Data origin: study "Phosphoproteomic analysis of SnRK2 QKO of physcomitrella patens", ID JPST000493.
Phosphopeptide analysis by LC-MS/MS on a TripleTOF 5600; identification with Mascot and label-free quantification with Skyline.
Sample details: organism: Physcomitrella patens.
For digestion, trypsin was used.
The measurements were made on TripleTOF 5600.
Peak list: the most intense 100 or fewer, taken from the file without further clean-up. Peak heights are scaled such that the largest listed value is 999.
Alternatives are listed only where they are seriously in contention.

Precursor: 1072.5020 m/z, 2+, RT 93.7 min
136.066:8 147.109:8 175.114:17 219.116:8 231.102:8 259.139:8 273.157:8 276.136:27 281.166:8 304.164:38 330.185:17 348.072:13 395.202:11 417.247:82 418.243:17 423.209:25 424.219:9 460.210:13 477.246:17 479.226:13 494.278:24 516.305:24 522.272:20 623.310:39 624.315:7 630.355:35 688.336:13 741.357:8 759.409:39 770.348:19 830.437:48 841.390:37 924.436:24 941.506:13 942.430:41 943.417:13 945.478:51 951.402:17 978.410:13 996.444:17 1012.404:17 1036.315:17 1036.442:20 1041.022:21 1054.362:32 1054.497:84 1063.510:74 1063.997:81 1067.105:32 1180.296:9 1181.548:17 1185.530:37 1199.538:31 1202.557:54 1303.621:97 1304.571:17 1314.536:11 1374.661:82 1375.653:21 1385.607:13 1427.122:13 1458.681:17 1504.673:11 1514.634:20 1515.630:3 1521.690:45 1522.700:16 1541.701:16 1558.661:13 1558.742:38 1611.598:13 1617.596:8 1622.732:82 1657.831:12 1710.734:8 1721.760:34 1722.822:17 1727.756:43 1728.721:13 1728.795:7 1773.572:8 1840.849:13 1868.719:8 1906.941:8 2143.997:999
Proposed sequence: GFAFVTM(+15.99)ATQEDAENVIER (almost certain)
PTMs: oxidation on M7
Elemental formula: C92H142N24O33S
Mass error: +0.1 ppm
Backbone bonds with an ion: 14 of 18
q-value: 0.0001
Order taken from the database: G1-A3, Q10-E11, E18-R19
Assigned peaks:
ion	m/z
b3	276.14
y2	304.16
y3	417.25
b4	423.21
a5	494.28
y4	516.31
b5	522.27
b6	623.31
b6 iso1	624.32
y5	630.36
y6	759.41
b7	770.35
y7	830.44
b8	841.39
b9-H2O	924.44
b9	942.43
y8	945.48
precursor-H2O^2	1063.51
precursor-NH3^2	1064.00
b11-H2O	1181.55
y10-NH3	1185.53
b11	1199.54
y10	1202.56
y11	1303.62
y12	1374.66
y12 iso1	1375.65
b13	1385.61
y13-NH3	1504.67
b14	1514.63
b14 iso1	1515.63
y13	1521.69
y13 iso1	1522.70
y14-CH4SO	1558.74
y14	1622.73
b16-NH3	1710.73
b16	1727.76
b17	1840.85
precursor	2144.00